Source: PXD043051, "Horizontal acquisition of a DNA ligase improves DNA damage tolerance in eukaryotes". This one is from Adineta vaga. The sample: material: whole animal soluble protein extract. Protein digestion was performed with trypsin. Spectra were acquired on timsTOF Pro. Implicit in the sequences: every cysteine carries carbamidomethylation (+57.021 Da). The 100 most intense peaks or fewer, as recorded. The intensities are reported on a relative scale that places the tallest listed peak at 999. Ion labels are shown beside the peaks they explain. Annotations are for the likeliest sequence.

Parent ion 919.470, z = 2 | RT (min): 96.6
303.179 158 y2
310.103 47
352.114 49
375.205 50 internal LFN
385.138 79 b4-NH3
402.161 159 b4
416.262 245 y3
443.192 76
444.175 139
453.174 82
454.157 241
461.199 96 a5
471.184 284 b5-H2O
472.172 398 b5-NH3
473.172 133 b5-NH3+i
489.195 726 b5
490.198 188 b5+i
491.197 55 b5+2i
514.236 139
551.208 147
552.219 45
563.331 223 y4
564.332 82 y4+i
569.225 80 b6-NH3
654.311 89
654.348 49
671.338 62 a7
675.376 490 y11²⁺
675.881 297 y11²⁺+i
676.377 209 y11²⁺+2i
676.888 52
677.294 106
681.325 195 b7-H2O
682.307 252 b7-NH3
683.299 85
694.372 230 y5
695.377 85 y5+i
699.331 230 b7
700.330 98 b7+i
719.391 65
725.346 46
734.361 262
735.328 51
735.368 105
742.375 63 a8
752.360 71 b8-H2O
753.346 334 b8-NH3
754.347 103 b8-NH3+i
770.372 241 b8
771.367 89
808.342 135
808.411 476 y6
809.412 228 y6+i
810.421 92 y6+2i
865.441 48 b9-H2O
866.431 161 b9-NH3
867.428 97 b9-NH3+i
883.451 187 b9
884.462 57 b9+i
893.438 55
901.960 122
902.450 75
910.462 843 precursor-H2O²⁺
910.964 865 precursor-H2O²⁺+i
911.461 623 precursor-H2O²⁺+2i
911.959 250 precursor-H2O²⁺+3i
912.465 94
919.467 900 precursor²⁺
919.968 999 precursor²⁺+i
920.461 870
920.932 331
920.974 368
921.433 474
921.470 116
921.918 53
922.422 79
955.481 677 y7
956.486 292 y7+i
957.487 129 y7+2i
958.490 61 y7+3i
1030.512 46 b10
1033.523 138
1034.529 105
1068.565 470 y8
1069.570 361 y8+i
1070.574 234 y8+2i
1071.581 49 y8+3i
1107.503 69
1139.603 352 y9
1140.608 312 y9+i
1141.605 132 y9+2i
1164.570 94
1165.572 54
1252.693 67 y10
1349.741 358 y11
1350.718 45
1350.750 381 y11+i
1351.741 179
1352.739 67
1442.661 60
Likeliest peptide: QTDGSPLALFNMFIQR 99%
Residues whose order the peaks leave open: Q1-G4, Q15-R16